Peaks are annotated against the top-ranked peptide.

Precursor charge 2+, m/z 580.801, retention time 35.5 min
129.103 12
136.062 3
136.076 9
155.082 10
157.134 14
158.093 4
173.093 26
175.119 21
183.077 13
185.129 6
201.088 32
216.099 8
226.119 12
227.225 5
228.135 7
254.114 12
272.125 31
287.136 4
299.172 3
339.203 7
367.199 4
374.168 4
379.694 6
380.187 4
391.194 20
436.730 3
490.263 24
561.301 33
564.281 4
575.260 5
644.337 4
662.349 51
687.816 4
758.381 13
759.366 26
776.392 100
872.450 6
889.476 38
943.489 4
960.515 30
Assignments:
157.134 → AL-CO internal
158.093 → y1-NH3
173.093 → a2
175.119 → y1
183.077 → b2-H2O
185.129 → AL internal
201.088 → b2
216.099 → NT internal
228.135 → LN internal
254.114 → b3-H2O
272.125 → b3
287.136 → y2-NH3
299.172 → ALN internal
367.199 → b4-H2O
374.168 → y3-NH3
379.694 → y7-H2O^2+
380.187 → y7-NH3^2+
391.194 → y3
436.730 → y8-NH3^2+
490.263 → y4
561.301 → y5
644.337 → y6-H2O
662.349 → y6
758.381 → y7-H2O
759.366 → y7-NH3
776.392 → y7
872.450 → y8-NH3
889.476 → y8
943.489 → y9-NH3
960.515 → y9
Candidate peptides:
- EAALNTAVSER | 99%
Bond coverage: 8 of 10
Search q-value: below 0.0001
Neutral mass: 1159.587 Da

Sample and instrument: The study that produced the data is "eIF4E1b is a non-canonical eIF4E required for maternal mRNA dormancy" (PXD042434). This sample is of Danio rerio origin. The digest was prepared with trypsin. Method used for fragmentation: HCD.